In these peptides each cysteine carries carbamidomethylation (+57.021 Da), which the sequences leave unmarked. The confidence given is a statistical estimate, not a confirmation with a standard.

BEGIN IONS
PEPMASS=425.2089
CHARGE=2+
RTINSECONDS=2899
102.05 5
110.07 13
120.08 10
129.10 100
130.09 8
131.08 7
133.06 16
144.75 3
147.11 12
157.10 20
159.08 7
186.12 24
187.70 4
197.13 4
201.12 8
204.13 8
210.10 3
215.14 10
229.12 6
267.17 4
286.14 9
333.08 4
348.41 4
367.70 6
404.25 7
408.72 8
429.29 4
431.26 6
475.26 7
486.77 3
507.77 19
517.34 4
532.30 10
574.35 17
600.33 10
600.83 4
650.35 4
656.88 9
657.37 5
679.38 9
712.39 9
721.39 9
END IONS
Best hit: DCGLSLGK, probability 0.90
PTMs: only the fixed ones
Formula: C34H60N10O13S
Matched intensity: 42%
Backbone bonds with an ion: 6 of 7
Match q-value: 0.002
Residues whose order the peaks leave open: S5-L6
Fragment annotation: 129.10 -> y1-H2O, 130.09 -> y1-NH3, 147.11 -> y1, 186.12 -> y2-H2O, 204.13 -> y2, 333.08 -> b3, 367.70 -> y7^2, 404.25 -> y4, 574.35 -> y6

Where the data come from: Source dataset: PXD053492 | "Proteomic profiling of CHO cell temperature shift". Source species: Cricetulus griseus. The sample: strain: CHO-K1 (monoclonal antibody producing); material: cells; medium: SFM-II; treatment: temperature shift to 31 °C. The digesting enzyme was trypsin. Instrument: Orbitrap Eclipse, HCD.